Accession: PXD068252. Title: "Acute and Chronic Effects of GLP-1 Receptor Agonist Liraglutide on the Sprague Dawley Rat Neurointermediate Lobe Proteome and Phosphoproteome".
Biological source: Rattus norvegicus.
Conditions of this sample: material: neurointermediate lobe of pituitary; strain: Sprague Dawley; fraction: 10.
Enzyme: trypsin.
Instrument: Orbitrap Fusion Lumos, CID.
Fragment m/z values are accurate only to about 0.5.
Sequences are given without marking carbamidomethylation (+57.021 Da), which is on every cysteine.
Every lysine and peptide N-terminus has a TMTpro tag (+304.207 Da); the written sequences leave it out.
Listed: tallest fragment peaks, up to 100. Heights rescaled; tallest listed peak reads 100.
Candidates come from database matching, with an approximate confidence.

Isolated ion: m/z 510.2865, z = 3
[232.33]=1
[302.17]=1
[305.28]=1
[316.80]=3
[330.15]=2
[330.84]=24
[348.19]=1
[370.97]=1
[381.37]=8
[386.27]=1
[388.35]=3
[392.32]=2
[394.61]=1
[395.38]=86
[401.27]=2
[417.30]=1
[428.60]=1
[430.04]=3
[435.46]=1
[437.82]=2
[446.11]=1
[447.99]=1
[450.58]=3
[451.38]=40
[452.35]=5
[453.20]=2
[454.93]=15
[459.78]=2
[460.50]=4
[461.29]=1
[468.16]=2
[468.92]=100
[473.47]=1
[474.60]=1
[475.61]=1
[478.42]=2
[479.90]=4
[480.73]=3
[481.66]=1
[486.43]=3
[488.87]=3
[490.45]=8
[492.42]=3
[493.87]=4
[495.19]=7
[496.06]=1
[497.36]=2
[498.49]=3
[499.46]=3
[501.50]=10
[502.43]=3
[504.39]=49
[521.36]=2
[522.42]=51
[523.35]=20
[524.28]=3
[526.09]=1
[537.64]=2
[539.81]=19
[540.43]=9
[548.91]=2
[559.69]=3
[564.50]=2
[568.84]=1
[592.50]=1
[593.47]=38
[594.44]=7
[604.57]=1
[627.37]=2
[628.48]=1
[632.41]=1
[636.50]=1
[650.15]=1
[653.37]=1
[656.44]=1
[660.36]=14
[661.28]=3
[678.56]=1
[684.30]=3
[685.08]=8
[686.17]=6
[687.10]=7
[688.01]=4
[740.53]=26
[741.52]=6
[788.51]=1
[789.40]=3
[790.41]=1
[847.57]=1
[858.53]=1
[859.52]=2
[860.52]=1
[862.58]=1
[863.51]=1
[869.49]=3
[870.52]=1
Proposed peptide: SMHEFAAK (prob. 0.99)
PTMs: only the fixed ones
Molecular formula: C56[13C]14H111N13[15N]4O18S
Precursor error: +0.8 ppm
Intensity explained: 61%
Bonds covered: 5 of 7
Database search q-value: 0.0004
Protein match: Phospholipid hydroperoxide glutathione peroxidase (Gpx4, P36970)
Protein's organism: Rattus norvegicus
Neutral mass: 1527.838 Da
Residues whose order the peaks leave open: S1-H3
Annotated peaks: b3++ (330.84) | b4++ (395.38) | y1+ (451.38) | y1+ M+1 (452.35) | b5++ (468.92) | y2+ (522.42) | b7++ (539.81) | y3+ (593.47) | y3+ M+1 (594.44) | b3+ (660.36) | b3+ M+1 (661.28) | y4+ (740.53) | y4+ M+1 (741.52) | b4+ (789.40) | b4+ M+1 (790.41) | y5+ (869.49) | y5+ M+1 (870.52)